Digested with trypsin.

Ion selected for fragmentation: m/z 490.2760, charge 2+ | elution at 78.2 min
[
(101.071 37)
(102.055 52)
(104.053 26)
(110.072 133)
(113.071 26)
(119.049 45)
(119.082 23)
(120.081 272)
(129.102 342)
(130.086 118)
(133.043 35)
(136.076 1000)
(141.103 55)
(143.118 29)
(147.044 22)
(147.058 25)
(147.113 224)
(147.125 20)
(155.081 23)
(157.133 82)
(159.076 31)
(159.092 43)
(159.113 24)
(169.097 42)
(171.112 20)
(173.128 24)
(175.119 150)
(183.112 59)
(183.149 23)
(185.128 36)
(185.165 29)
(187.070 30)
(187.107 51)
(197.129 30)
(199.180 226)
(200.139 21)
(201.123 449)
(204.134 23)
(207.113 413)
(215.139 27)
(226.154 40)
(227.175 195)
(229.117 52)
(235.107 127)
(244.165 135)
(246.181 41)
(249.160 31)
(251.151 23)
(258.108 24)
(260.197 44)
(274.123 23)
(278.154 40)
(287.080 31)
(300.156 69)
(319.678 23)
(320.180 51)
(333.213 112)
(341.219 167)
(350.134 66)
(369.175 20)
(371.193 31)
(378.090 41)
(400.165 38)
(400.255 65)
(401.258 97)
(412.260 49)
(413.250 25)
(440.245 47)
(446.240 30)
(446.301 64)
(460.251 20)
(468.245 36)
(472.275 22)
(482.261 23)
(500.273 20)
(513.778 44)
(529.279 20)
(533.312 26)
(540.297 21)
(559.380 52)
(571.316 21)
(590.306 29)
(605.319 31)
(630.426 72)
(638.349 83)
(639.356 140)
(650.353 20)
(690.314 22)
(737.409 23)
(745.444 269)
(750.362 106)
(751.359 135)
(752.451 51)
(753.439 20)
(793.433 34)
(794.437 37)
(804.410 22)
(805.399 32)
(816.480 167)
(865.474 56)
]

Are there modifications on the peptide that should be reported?
No.

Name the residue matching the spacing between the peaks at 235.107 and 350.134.
The gap amounts to 115.027; the matching residue is aspartate (D) at residue mass 115.027.

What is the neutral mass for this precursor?
Computed: 978.537 Da. Method: (m/z − 1.00728) × 2.

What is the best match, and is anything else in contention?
{"YADALLSVK": 0.99}

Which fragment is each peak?
y1 at 147.113, y2 at 246.181, y3 at 333.213, y4 at 446.301, y5 at 559.380, y7 at 745.444, y8 at 816.480, b2 at 235.107, b3 at 350.134, y1-H2O at 129.102, y1-NH3 at 130.086, y4-NH3^2 at 215.139, a2 at 207.113, ADA internal at 258.108, DAL internal at 300.156, ADAL internal at 371.193, imm(Y) at 136.076

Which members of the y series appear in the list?
y1, y2, y3, y4, y5, y7 and y8.